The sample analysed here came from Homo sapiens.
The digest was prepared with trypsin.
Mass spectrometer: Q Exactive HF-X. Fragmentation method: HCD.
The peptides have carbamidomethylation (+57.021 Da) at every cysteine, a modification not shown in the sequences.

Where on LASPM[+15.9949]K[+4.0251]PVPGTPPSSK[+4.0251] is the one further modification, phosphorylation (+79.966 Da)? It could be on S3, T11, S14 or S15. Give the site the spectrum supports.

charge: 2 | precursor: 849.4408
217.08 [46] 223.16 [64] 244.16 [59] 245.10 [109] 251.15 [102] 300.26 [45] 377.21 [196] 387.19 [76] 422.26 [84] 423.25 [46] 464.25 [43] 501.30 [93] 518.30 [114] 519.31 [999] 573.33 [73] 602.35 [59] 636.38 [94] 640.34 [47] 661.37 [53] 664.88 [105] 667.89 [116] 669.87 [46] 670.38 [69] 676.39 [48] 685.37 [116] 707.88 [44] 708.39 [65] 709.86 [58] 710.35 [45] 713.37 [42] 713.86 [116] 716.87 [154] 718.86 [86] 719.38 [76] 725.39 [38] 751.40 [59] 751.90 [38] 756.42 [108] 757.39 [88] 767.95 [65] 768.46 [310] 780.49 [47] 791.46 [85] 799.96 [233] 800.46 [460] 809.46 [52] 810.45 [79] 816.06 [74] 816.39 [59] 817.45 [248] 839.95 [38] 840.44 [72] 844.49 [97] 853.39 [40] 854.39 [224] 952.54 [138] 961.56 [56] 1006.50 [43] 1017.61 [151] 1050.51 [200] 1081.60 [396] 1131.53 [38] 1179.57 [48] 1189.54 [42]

A modification at T11 accounts for y4 at 422.26, y5 at 519.31 and b11 at 1179.57, whereas one at S14 does not. What is seen for y4 at 422.26, y5 at 519.31 and b11 at 1179.57 fits T11 and does not fit S15. T11, not S3, is consistent with y13^2+ at 713.86, y8 at 854.39 and y10 at 1050.51. The peptide is LASPM[+15.9949]K[+4.0251]PVPGT[+79.9663]PPSSK[+4.0251], with the modification on T11.

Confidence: 0.99
Fragment matches:
m/z 519.31: y5
m/z 800.46: p-H3PO4^2+
m/z 1081.60: b11-H3PO4
m/z 817.45: p-CH4SO^2+
m/z 854.39: y8
m/z 1050.51: y10
m/z 377.21: int. PM[+15.9949]K[+4.0251]
m/z 952.54: y10-H3PO4
m/z 713.86: y13^2+
m/z 756.42: y8-H3PO4
m/z 664.88: y13-H3PO4^2+
m/z 844.49: b8
m/z 501.30: y5-H2O
m/z 757.39: y14^2+
m/z 422.26: y4
m/z 573.33: int. PM[+15.9949]K[+4.0251]PV
m/z 840.44: p-H2O^2+
m/z 708.39: y14-H3PO4^2+
m/z 602.35: y6-H3PO4
m/z 1179.57: b11
m/z 780.49: b8-CH4SO
m/z 464.25: int. SPM[+15.9949]K[+4.0251]
m/z 725.39: b15-H3PO4^2+